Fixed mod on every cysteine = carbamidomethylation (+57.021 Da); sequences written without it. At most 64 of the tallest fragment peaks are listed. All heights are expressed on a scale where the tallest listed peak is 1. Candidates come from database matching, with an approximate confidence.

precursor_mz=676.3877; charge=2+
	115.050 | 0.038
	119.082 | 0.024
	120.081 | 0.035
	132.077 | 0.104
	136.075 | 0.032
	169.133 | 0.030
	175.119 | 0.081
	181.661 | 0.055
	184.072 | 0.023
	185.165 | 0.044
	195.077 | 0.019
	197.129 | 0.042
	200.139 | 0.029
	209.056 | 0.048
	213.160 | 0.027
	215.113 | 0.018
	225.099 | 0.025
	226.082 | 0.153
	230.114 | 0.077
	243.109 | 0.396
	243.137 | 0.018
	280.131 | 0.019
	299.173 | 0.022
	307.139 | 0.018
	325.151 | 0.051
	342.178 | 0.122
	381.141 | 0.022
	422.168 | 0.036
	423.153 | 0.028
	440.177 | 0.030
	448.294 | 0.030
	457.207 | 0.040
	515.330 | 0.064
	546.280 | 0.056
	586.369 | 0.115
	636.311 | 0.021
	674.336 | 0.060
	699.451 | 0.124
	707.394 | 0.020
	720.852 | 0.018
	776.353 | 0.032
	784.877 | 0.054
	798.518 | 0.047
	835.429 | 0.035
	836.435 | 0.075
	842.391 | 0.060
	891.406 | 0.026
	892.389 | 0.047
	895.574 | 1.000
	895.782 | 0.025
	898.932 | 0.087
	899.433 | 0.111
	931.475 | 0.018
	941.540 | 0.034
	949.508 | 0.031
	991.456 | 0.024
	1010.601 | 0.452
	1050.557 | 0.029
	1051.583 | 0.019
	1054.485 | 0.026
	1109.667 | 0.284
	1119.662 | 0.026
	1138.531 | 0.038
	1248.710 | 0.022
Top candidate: NQVDPVIAGALVR
Assignment confidence: 99%
Other contenders: none close
Mods: none
Matched intensity: 66%
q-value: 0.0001
Neutral mass: 1350.761 Da
Residues whose order the peaks leave open: N1-Q2, G9-V12
Identified fragments:
- 175.12: y1
- 515.33: y5
- 586.37: y6
- 699.45: y7
- 798.52: y8
- 895.57: y9
- 448.29: y9++
- 1010.60: y10
- 1109.67: y11
- 243.11: b2
- 342.18: b3
- 457.21: b4
- 225.10: b2-H2O
- 226.08: b2-NH3
- 325.15: b3-NH3
- 440.18: b4-NH3
- 215.11: a2
- 169.13: internal PV-CO
- 185.17: internal VI-CO
- 197.13: internal PV
- 213.16: internal VI

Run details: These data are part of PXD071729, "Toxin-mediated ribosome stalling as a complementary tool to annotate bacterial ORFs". The biological source of the sample is Mycobacterium tuberculosis H37Rv. Proteins were digested with trypsin. The spectra were recorded on Orbitrap Eclipse.